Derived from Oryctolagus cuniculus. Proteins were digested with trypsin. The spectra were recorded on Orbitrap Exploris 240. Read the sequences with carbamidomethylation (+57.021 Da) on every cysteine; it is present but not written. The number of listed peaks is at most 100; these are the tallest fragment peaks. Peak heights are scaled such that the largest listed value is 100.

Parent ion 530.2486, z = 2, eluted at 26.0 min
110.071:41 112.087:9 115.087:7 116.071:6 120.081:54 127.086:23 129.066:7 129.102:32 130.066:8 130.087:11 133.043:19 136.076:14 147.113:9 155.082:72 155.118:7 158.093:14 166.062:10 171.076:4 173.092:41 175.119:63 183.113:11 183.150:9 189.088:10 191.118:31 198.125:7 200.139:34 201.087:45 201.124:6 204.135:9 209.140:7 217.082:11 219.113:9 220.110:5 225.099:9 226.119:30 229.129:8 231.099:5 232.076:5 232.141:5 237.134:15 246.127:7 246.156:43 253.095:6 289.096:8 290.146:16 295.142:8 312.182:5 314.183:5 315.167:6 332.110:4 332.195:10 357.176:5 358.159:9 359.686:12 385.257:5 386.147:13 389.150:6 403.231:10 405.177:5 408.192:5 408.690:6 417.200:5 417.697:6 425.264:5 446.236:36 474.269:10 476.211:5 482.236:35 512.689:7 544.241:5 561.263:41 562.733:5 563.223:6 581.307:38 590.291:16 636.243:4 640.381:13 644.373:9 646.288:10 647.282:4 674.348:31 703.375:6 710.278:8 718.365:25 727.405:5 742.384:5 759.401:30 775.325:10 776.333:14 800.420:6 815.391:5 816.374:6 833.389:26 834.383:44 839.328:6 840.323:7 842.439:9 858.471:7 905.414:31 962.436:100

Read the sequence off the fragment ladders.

The neutral mass calculated from the precursor m/z 530.2486 and charge 2+ is 1058.483 Da.

y series | from C-terminus | start H2O + H+ (19.018):
y1 175.119: +156.101 = R
y2 246.156: +71.037 = A
y4 446.236: +200.080 = a gap (could be A + E, in either order)
y5 561.263: +115.027 = D
y6 674.348: +113.085 = L/I
y7 834.383: +160.035 = C(+57.02)
y8 905.414: +71.031 = A
y9 962.436: +57.022 = G
Last y ion to whole peptide (MH+): 97.05 = P

The b series goes from the N-terminus, and its starting value is a proton (1.007):
b2 155.082: +154.075 = a gap (could be G + P, in either order)
b3 226.119: +71.037 = A
b4 386.147: +160.028 = C(+57.02)

Reading, N- to C-terminus: PGACLD<gap 200.080>AR (unresolved stretches are given as masses). L = Leu or Ile.

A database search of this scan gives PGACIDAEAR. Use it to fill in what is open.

AE weighs 200.080, for the gap of 200.080.
Calculated mass 1058.481 Da; observed 1058.483 Da.

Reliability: 0.99
Annotated peaks: 175.119 [y1 +R] | 246.156 [y2 +A] | 446.236 [y4 +AE] | 561.263 [y5 +D] | 674.348 [y6 +I] | 834.383 [y7 +C] | 417.697 [y7(2+)] | 905.414 [y8 +A] | 962.436 [y9 +G] | 155.082 [b2 +PG] | 226.119 [b3 +A] | 386.147 [b4 +C] | 158.093 [y1-17] | 229.129 [y2-17] | 544.241 [y5-17] | 816.374 [y7-18] | 408.690 [y7-18(2+)] | 127.086 [a2] | 198.125 [a3] | 289.096 [GAC internal] | 389.150 [CID internal] | 112.087 [imm(R-17)] | 133.043 [imm(C(cam))]